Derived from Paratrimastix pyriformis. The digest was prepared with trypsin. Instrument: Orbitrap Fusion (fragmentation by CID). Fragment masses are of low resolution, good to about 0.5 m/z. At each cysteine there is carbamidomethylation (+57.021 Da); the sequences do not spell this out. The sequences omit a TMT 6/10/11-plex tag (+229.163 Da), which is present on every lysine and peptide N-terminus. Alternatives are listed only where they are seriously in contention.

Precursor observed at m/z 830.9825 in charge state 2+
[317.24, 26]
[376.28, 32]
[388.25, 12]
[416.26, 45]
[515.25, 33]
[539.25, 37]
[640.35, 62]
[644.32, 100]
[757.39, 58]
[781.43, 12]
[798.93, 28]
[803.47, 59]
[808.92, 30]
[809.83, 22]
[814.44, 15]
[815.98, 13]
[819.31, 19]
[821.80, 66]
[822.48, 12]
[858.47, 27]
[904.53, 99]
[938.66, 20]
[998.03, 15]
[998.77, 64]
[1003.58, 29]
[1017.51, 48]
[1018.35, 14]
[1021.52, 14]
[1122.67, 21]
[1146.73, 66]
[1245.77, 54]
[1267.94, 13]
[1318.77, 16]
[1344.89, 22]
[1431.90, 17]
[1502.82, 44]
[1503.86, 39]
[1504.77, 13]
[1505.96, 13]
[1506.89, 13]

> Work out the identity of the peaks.
376.28 y1 +K, 539.25 y2 +Y, 640.35 y3 +T, 803.47 y4 +Y, 904.53 y5 +T, 1017.51 y6 +I, 1146.73 y7 +E, 1245.77 y8 +V, 1344.89 y9 +V, 317.24 b1 +S, 416.26 b2 +V, 515.25 b3 +V, 644.32 b4 +E, 757.39 b5 +I, 858.47 b6 +T, 1021.52 b7 +Y, 1122.67 b8 +T, 1003.58 b7-H2O, 388.25 a2, 821.80 precursor-H2O 2+, 1018.35 y6 iso1

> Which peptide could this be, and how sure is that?
SVVEITYTYK
Est. probability: 99%
Also possible: none close

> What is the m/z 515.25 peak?
m/z 515.25 = b3; the first 3 residues (SVV), charge 1+.

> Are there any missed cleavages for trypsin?
Zero missed sites.